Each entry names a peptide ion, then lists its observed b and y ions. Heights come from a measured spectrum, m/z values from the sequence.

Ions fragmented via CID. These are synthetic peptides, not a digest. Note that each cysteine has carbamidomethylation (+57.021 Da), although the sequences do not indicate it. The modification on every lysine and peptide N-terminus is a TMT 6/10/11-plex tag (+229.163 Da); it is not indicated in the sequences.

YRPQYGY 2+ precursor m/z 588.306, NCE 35
(182.081,12) <y1>,(239.103,24) <y2>,(387.727,58) <b4 2+>,
(393.234,3) <b1>,(402.166,18) <y3>,(469.258,45) <b5 2+>,
(497.769,100) <b6 2+>,(530.225,6) <y4>,(549.335,33) <b2>,
(627.277,39) <y5>,(646.387,9) <b3>,(774.446,36) <b4>,
(783.378,3) <y6>,(937.509,12) <b5>,(994.531,9) <b6>

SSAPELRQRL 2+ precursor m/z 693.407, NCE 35
(288.203,1) <y2>,(317.202,4) <b1>,(404.234,7) <b2>,
(416.262,5) <y3>,(475.271,16) <b3>,(485.780,6) <b7 2+>,
(491.793,1) <y8 2+>,(535.309,3) <y9 2+>,(549.809,6) <b8 2+>,
(572.324,5) <b4>,(627.859,100) <b9 2+>,(685.447,33) <y5>,
(701.367,42) <b5>,(814.451,5) <b6>,(911.542,6) <y7>,
(970.552,7) <b7>,(982.579,2) <y8>,(1069.611,2) <y9>,
(1098.610,4) <b8>

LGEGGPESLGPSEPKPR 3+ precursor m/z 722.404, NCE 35
(272.172,10) <y2>,(315.218,9) <y3 2+>,(343.254,20) <b1>,
(363.745,97) <y4 2+>,(400.276,10) <b2>,(428.266,3) <y5 2+>,
(471.782,4) <y6 2+>,(520.309,63) <y7 2+>,(529.318,48) <b3>,
(548.819,87) <y8 2+>,(586.340,22) <b4>,(605.361,31) <y9 2+>,
(629.430,2) <y3>,(643.361,90) <b5>,(648.877,100) <y10 2+>,
(726.482,48) <y4>,(740.414,4) <b6>,(761.925,22) <y12 2+>,
(790.436,18) <y13 2+>,(818.946,86) <y14 2+>,(855.525,9) <y5>,
(869.457,58) <b7>,(883.468,14) <y15 2+>,(911.978,77) <y16 2+>,
(942.557,11) <y6>,(947.520,27) <b15 2+>,(956.489,43) <b8>,
(996.046,27) <b16 2+>,(1039.610,55) <y7>,(1069.573,31) <b9>,
(1096.631,79) <y8>,(1126.594,37) <b10>,(1209.715,11) <y9>,
(1296.747,9) <y10>,(1310.679,2) <b12>,(1425.790,1) <y11>,
(1439.722,20) <b13>,(1522.843,2) <y12>,(1636.886,1) <y14>